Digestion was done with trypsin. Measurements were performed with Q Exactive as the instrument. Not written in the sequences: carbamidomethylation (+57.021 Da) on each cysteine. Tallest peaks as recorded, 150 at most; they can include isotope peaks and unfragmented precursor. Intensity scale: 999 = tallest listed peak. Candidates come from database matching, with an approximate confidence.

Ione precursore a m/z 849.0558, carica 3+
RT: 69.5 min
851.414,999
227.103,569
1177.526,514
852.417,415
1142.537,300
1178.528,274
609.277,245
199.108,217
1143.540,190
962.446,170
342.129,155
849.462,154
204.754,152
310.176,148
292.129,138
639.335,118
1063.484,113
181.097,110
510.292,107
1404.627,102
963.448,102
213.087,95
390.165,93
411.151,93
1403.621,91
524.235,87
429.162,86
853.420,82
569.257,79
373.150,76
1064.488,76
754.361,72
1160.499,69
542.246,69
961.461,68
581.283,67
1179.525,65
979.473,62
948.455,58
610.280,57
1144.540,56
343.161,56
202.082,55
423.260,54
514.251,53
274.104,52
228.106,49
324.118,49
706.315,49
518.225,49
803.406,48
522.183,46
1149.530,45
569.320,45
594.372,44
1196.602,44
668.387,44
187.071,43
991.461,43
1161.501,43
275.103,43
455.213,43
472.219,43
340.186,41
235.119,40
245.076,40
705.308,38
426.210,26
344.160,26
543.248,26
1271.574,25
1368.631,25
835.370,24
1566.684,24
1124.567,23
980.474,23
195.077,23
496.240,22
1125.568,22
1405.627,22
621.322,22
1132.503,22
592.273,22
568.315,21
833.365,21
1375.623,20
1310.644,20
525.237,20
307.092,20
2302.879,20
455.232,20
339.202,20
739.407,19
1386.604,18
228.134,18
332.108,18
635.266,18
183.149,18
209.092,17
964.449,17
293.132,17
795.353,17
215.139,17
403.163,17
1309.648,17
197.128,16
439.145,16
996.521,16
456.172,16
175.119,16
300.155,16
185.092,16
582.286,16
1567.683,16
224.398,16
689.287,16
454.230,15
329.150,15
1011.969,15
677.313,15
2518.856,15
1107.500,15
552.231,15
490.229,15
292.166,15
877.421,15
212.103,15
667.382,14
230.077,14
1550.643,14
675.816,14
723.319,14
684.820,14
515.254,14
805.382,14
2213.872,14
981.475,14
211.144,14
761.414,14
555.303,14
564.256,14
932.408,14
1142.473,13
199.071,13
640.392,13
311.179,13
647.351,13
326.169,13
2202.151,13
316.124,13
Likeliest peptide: unknown